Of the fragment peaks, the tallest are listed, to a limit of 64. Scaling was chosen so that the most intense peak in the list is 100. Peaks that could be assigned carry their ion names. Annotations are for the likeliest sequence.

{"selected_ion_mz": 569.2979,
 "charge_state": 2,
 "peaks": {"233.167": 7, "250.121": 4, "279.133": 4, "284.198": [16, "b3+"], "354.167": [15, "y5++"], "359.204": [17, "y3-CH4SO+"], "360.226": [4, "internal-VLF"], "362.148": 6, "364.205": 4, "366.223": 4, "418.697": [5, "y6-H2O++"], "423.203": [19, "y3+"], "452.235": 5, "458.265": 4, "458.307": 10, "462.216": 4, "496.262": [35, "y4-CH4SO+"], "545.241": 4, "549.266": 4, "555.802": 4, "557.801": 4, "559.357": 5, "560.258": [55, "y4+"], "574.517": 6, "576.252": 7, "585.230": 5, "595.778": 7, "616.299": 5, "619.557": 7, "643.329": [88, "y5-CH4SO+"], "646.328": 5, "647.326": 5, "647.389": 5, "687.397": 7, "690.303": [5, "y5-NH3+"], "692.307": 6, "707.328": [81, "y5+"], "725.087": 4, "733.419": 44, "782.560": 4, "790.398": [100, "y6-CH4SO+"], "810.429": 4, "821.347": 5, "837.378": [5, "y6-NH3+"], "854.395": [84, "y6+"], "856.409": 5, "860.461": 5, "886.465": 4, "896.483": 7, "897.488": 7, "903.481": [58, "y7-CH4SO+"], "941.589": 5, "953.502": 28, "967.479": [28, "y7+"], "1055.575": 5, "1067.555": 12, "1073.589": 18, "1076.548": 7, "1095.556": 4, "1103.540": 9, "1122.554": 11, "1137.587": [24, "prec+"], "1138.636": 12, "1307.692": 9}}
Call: AVLFFHTM[Oxidation]R [99%]
Chemical formula: C53H80N14O12S | Theoretical neutral mass: 1136.5801 Da | Bonds covered: 5 of 8 | Measured neutral mass: 1136.581 Da | Cleavage: one end was not made by the enzyme | Residues whose order the peaks leave open: A1-V2, T7-R9

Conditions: Sample from Mus musculus. Proteolytic enzyme: trypsin. Data acquired on timsTOF Pro. Multiply charged fragments may be listed at their singly charged m/z, since the data were charge-deconvoluted.